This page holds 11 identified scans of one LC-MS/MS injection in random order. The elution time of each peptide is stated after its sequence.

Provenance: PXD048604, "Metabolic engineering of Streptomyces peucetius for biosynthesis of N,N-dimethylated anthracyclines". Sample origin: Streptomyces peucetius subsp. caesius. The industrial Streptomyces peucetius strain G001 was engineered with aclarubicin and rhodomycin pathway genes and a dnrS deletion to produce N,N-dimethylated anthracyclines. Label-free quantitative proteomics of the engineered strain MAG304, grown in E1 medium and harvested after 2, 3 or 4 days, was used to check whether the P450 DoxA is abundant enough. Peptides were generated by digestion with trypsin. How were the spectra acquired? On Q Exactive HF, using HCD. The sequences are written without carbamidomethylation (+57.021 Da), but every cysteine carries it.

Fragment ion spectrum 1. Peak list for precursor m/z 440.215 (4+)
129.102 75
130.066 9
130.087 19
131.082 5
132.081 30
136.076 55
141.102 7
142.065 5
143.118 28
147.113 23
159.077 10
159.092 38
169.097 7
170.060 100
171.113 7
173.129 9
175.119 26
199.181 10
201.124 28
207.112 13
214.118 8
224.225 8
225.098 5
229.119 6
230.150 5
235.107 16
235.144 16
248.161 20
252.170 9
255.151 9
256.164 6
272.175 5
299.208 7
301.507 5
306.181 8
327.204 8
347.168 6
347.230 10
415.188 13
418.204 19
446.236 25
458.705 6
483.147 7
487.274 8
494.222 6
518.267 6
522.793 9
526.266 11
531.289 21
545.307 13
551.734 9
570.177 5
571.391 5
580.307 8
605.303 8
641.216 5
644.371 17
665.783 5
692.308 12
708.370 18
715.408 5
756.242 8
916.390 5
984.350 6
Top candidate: WLKDIDASHDDDVTK (prob. 99%)
Annotated peaks: 129.102 y1-H2O; 130.087 y1-NH3; 147.113 y1; 159.092 Imm-W; 230.150 y2-H2O; 248.161 y2; 272.175 a2; 347.230 y3; 415.188 y7++; 458.705 y8++; 483.147 internal HDDD; 494.222 y9++; 526.266 b4-NH3; 551.734 y10++; 665.783 y12++; 692.308 y6; 916.390 y8
RT (min): 31.6

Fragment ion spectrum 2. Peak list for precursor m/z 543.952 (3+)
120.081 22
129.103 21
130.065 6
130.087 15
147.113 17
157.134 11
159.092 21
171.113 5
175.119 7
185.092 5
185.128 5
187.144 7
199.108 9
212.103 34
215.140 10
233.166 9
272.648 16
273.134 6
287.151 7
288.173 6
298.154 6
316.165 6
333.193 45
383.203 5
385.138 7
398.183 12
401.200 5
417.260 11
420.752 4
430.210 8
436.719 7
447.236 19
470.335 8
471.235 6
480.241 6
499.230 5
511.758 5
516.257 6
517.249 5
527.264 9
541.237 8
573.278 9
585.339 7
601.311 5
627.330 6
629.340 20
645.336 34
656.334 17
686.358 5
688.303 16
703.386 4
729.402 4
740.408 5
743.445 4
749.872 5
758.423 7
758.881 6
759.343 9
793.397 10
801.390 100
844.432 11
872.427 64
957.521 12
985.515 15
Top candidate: IFRPDGDALTPNWK (prob. 99%)
Annotated peaks: 120.081 Imm-F; 129.103 y1-H2O; 130.087 y1-NH3; 147.113 y1; 157.134 internal AL-CO; 159.092 Imm-W; 171.113 internal TP-CO; 185.128 internal AL; 187.144 internal LT-CO; 199.108 internal TP; 212.103 internal PN; 215.140 internal LT; 233.166 a2; 272.648 y4++; 316.165 y2-NH3; 333.193 y2; 385.138 internal PDGD; 398.183 internal PNW; 401.200 b7++; 417.260 b3; 430.210 y3-NH3; 436.719 b8++; 447.236 y3; 499.230 internal TPNW; 516.257 internal FRPD; 527.264 y4-NH3; 627.330 y5-H2O; 629.340 b5; 645.336 y5; 686.358 b6; 740.408 y6-H2O; 749.872 y13-H2O++; 758.423 y6; 758.881 y13++; 801.390 b7; 844.432 a8; 872.427 b8; 957.521 a9; 985.515 b9
RT (min): 43.7

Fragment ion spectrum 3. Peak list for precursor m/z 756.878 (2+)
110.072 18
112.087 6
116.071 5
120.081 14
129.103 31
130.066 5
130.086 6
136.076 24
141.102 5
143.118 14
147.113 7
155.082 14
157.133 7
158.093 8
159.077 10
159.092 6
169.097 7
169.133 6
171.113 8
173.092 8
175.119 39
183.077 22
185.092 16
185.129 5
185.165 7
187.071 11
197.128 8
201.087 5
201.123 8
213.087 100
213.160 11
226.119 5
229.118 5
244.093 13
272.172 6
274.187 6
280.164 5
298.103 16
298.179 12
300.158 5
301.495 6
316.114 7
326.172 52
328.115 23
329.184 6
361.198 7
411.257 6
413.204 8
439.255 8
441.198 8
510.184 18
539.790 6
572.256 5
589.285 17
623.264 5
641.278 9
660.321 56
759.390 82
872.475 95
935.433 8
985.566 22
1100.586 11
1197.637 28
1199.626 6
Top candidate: EADPDIIVANNWR (prob. 99%)
Annotated peaks: 112.087 Imm-R-NH3; 143.118 internal VA-CO; 158.093 y1-NH3; 159.077 internal AD-CO; 159.092 Imm-W; 171.113 internal VA; 173.092 a2; 175.119 y1; 183.077 b2-H2O; 185.092 internal DP-CO; 185.165 internal IV-CO; 187.071 internal AD; 201.087 b2; 201.123 internal DI-CO; 213.087 internal DP; 213.160 internal IV; 229.118 internal DI; 298.103 b3-H2O; 316.114 b3; 326.172 internal PDI; 328.115 internal DPD; 361.198 y2; 439.255 internal PDII; 441.198 internal DPDI; 510.184 b5-H2O; 572.256 y4-NH3; 589.285 y4; 623.264 b6-H2O; 641.278 b6; 660.321 y5; 759.390 y6; 872.475 y7; 985.566 y8; 1100.586 y9; 1197.637 y10
RT (min): 47.1

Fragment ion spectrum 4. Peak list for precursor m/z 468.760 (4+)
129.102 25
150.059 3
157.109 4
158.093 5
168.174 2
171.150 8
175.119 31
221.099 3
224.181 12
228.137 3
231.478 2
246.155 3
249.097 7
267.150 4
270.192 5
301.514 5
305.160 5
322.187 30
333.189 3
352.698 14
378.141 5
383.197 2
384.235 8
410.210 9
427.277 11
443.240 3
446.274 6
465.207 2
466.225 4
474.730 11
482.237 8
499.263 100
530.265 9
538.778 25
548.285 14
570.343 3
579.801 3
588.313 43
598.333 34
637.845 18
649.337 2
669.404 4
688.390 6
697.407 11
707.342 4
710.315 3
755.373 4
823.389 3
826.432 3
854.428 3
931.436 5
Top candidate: RLNDVVVKEDRPEFR (prob. 99%)
Annotated peaks: 157.109 y1-H2O; 158.093 y1-NH3; 175.119 y1; 228.137 internal LN; 270.192 b2; 305.160 y2-NH3; 322.187 y2; 352.698 y5++; 384.235 b3; 410.210 y6++; 474.730 y7++; 482.237 b4-NH3; 499.263 b4; 538.778 y8++; 548.285 y4; 579.801 y9-NH3++; 588.313 y9++; 598.333 b5; 637.845 y10++; 669.404 a6; 697.407 b6; 931.436 y7-NH3
RT (min): 30.3

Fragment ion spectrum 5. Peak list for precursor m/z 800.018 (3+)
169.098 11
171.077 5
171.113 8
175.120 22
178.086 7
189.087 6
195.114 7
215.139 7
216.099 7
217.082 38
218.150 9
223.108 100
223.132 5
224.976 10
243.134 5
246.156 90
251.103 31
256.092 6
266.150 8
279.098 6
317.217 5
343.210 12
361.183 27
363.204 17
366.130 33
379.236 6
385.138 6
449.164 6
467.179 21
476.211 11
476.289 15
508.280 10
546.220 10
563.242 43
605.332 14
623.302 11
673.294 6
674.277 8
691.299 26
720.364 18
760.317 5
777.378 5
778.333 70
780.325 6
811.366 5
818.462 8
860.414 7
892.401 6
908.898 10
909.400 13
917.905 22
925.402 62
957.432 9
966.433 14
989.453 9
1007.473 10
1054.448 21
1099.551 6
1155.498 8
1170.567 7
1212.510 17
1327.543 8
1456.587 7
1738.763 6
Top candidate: SYDTPPPALEDGTEFSQSDDAR (prob. 99%)
Annotated peaks: 169.098 internal PA; 175.120 y1; 189.087 internal DT-CO; 195.114 internal PP; 215.139 internal LE-CO; 216.099 internal SQ; 217.082 internal DT; 223.108 a2; 243.134 internal LE; 246.156 y2; 251.103 b2; 266.150 internal PPA; 279.098 internal YD; 361.183 y3; 363.204 internal PPPA; 366.130 b3; 379.236 internal PPAL; 449.164 b4-H2O; 467.179 b4; 476.211 y4; 476.289 internal PPPAL; 508.280 internal PPALE; 546.220 b5-H2O; 563.242 y5; 605.332 internal PPPALE; 623.302 internal PPALED; 673.294 y6-H2O; 674.277 y6-NH3; 691.299 y6; 760.317 y7-H2O; 778.333 y7; 811.366 b8-H2O; 908.898 y17-H2O++; 909.400 y17-NH3++; 917.905 y17++; 925.402 y8; 957.432 y18-H2O++; 966.433 y18++; 1054.448 y9; 1155.498 y10; 1212.510 y11; 1327.543 y12; 1456.587 y13
RT (min): 42.5

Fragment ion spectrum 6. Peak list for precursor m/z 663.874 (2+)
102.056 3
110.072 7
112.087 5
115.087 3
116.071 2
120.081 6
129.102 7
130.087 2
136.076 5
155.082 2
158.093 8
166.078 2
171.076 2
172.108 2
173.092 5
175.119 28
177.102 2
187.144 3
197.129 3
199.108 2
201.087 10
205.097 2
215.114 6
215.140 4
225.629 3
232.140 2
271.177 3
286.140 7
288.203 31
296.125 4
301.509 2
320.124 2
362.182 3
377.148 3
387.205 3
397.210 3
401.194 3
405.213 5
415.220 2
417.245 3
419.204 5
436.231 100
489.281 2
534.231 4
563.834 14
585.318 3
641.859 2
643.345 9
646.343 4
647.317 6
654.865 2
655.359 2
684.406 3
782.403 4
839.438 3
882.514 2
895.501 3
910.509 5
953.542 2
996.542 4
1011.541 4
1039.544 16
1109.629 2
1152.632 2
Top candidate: AELTIRPEEIR (prob. 99%)
Annotated peaks: 102.056 Imm-E; 112.087 Imm-R-NH3; 158.093 y1-NH3; 173.092 a2; 175.119 y1; 201.087 b2; 271.177 y2-NH3; 288.203 y2; 397.210 b4-H2O; 415.220 b4; 417.245 y3; 563.834 y9++; 643.345 y5; 654.865 parent-H2O++; 655.359 parent-NH3++; 684.406 b6; 895.501 y7-NH3; 910.509 b8; 996.542 y8-NH3; 1039.544 b9; 1109.629 y9-NH3; 1152.632 b10
RT (min): 36.2

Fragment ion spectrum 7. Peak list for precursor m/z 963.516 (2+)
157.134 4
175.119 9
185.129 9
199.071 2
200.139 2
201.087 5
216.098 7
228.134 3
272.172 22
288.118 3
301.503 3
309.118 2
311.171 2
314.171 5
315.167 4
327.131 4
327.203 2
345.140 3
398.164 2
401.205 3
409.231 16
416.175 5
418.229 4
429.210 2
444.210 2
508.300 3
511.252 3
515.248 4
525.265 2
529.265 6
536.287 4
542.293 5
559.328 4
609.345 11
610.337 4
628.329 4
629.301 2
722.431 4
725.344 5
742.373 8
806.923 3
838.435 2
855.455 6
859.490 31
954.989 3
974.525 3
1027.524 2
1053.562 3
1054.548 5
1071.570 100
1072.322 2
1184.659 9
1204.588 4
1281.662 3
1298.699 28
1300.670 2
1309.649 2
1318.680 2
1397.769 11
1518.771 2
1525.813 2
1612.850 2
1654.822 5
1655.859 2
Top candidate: IAESQVNIPDHITVHPR (prob. 99%)
Annotated peaks: 157.134 a2; 175.119 y1; 185.129 b2; 200.139 internal QV-CO; 201.087 internal AE; 216.098 internal SQ; 228.134 internal QV; 272.172 y2; 288.118 internal AES; 314.171 b3; 315.167 internal SQV; 327.131 internal ESQ-H2O; 327.203 internal VNI; 345.140 internal ESQ; 401.205 b4; 409.231 y3; 416.175 internal AESQ; 429.210 internal SQVN; 444.210 internal ESQV; 508.300 y4; 511.252 b5-H2O; 529.265 b5; 536.287 y9++; 609.345 y5; 628.329 b6; 722.431 y6; 725.344 b7-NH3; 742.373 b7; 806.923 y14++; 838.435 b8-NH3; 855.455 b8; 859.490 y7; 954.989 parent-NH3++; 974.525 y8; 1053.562 y9-H2O; 1054.548 y9-NH3; 1071.570 y9; 1184.659 y10; 1204.588 b11; 1281.662 y11-NH3; 1298.699 y11; 1300.670 b12-NH3; 1397.769 y12; 1525.813 y13; 1612.850 y14
RT (min): 36.7

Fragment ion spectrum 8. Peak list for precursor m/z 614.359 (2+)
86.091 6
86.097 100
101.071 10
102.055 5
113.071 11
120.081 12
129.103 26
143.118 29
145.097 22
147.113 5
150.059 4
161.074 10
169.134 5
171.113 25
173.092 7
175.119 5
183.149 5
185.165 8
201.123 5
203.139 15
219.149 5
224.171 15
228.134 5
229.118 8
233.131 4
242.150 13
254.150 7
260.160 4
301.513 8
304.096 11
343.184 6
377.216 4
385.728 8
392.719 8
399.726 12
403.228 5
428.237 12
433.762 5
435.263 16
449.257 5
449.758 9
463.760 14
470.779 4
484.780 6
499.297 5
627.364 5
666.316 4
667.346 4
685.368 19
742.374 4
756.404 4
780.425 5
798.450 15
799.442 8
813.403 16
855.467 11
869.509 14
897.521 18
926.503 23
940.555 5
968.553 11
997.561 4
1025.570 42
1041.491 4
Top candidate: RKDVADLVAGLA (prob. 99%)
Annotated peaks: 86.097 Imm-L/I; 203.139 y2; 228.134 internal VAG; 242.150 y3-H2O; 260.160 y3; 343.184 b6++; 399.726 b7++; 449.257 b8++; 484.780 b9++; 499.297 b4; 667.346 b6-H2O; 685.368 b6; 780.425 b7-H2O; 798.450 b7; 897.521 b8; 940.555 a9; 968.553 b9; 1025.570 b10
RT (min): 48.0

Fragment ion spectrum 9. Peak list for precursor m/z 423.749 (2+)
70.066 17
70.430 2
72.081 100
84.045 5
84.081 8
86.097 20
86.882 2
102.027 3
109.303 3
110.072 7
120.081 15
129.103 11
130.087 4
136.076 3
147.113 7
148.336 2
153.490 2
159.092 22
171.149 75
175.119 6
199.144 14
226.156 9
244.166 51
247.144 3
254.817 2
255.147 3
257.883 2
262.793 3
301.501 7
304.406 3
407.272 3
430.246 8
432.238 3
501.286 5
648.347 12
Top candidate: VVFAWPK (prob. 99%)
Annotated peaks: 70.066 Imm-P; 72.081 Imm-V; 84.081 Imm-K-NH3; 120.081 Imm-F; 129.103 y1-H2O; 130.087 y1-NH3; 147.113 y1; 159.092 Imm-W; 171.149 a2; 199.144 b2; 226.156 y2-H2O; 244.166 y2; 247.144 internal VF; 430.246 y3; 501.286 y4; 648.347 y5
RT (min): 48.9

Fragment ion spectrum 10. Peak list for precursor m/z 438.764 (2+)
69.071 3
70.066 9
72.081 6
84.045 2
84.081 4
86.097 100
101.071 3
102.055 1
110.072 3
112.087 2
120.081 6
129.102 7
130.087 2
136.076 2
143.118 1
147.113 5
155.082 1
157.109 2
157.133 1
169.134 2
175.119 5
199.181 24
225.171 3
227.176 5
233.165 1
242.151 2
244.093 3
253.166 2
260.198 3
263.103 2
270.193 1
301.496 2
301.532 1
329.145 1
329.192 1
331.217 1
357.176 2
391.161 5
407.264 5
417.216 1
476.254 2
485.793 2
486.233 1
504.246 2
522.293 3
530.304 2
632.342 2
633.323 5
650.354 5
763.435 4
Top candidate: ILQDFLK (prob. 99%)
Annotated peaks: 84.045 Imm-Q-NH3; 84.081 Imm-K-NH3; 86.097 Imm-L/I; 101.071 Imm-Q; 120.081 Imm-F; 129.102 y1-H2O; 130.087 y1-NH3; 147.113 y1; 199.181 a2; 227.176 b2; 242.151 internal LQ; 244.093 internal QD; 260.198 y2; 263.103 internal DF; 357.176 internal LQD; 391.161 internal QDF; 407.264 y3; 504.246 internal LQDF; 522.293 y4; 632.342 y5-H2O; 633.323 y5-NH3; 650.354 y5; 763.435 y6
RT (min): 46.3

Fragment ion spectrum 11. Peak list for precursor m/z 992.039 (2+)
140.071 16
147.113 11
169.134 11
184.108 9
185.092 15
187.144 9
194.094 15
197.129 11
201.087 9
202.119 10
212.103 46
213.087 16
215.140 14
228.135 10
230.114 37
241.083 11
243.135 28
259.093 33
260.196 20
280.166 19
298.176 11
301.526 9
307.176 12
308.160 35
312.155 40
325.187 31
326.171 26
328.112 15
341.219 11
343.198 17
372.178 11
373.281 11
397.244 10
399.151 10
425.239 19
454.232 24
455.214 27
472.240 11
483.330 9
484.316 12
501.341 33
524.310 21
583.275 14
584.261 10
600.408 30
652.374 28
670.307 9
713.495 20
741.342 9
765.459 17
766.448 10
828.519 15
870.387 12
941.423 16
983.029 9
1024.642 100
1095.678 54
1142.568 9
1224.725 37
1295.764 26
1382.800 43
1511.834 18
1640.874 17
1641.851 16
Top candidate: QTIEESAEAPVDIVQILK (prob. 99%)
Annotated peaks: 147.113 y1; 169.134 internal PV-CO; 187.144 internal TI-CO; 197.129 internal PV; 201.087 internal AE; 202.119 a2; 212.103 b2-H2O; 213.087 b2-NH3; 215.140 internal TI; 228.135 internal VQ; 230.114 b2; 241.083 internal EE-H2O; 243.135 internal IE; 259.093 internal EE; 260.196 y2; 312.155 internal PVD; 325.187 b3-H2O; 326.171 b3-NH3; 341.219 internal IVQ; 343.198 b3; 372.178 internal IEE; 373.281 y3; 425.239 internal PVDI; 454.232 b4-H2O; 455.214 b4-NH3; 472.240 b4; 483.330 y4-H2O; 484.316 y4-NH3; 501.341 y4; 524.310 internal PVDIV; 583.275 b5-H2O; 584.261 b5-NH3; 600.408 y5; 670.307 b6-H2O; 713.495 y6; 741.342 b7-H2O; 828.519 y7; 870.387 b8-H2O; 941.423 b9-H2O; 983.029 parent-H2O++; 1024.642 y9; 1095.678 y10; 1224.725 y11; 1295.764 y12; 1382.800 y13; 1511.834 y14; 1640.874 y15
RT (min): 63.4